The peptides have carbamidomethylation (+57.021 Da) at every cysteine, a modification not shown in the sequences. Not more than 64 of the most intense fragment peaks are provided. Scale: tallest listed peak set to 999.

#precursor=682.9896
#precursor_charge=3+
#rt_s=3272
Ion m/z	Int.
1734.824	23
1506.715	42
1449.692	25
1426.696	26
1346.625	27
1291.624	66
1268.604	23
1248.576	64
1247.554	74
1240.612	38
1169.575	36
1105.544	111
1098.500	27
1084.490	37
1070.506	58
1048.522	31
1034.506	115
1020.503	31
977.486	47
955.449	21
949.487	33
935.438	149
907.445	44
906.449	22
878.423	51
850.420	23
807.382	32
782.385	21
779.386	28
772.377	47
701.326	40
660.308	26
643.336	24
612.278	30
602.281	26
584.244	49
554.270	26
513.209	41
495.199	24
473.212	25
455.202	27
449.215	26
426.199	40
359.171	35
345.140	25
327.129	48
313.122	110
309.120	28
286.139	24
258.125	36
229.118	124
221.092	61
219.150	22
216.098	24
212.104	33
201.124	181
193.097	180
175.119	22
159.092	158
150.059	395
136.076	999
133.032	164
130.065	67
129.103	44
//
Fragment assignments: 150.059 y1 | 313.122 y2 | 955.449 y8 | 1084.490 y9 | 1247.554 y10 | 1346.625 y11 | 229.118 b2 | 286.139 b3 | 701.326 b7 | 1734.824 b16 | 426.199 b5-H2O | 612.278 b6-H2O | 782.385 b8-H2O | 201.124 a2 | 193.097 internal GY-CO | 212.104 internal PN | 216.098 internal GGT | 221.092 internal GY | 258.125 internal WA | 345.140 internal EGGT | 359.171 internal TWA | 449.215 internal YER | 136.076 immonium Y | 159.092 immonium W
Peptide: VEGGTWAVYERPNFAGYM
Match confidence: firm
Close rivals: none
Elemental formula: C94H131N23O27S; Theoretical neutral mass: 2045.9305 Da; Error: +8.0 ppm; Matched intensity: 60%; Bond coverage: 8 of 17; Organism: Homo sapiens; Neutral mass: 2045.947 Da; Termini: one end was not made by the enzyme; Residues the ladder does not order: V1-E2, G4-A7, R11-G16

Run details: Source organism: Homo sapiens. Peptides were generated by digestion with trypsin. MS2 spectra: HCD, acquired on Q Exactive.